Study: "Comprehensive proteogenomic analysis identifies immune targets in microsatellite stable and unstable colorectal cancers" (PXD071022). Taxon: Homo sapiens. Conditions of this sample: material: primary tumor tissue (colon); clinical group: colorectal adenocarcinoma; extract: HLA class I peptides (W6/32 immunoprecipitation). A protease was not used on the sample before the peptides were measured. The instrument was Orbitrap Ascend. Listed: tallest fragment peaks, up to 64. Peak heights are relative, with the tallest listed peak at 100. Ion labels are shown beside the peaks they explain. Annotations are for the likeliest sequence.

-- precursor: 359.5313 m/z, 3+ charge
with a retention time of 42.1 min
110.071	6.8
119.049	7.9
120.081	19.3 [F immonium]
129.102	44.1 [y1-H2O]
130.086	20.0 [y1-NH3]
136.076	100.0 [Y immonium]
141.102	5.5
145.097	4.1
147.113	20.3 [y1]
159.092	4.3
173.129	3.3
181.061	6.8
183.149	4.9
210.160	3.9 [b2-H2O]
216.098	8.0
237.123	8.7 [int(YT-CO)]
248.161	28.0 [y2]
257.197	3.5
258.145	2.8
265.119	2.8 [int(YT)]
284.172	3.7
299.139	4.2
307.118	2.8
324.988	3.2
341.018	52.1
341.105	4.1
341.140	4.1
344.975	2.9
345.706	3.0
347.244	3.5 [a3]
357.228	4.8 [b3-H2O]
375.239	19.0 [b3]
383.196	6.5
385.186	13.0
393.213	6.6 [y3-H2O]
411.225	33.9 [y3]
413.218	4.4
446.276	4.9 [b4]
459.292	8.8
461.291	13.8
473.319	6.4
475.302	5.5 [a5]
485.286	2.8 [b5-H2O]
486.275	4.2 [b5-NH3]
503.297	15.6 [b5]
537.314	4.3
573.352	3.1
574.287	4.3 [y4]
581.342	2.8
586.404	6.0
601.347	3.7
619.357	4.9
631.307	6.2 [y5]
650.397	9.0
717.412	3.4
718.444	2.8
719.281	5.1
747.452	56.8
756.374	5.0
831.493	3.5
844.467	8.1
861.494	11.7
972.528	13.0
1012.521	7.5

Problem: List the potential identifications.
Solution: KVFAGYYTK (confidence 0.99)

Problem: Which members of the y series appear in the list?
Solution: y1, y2, y3, y4 and y5.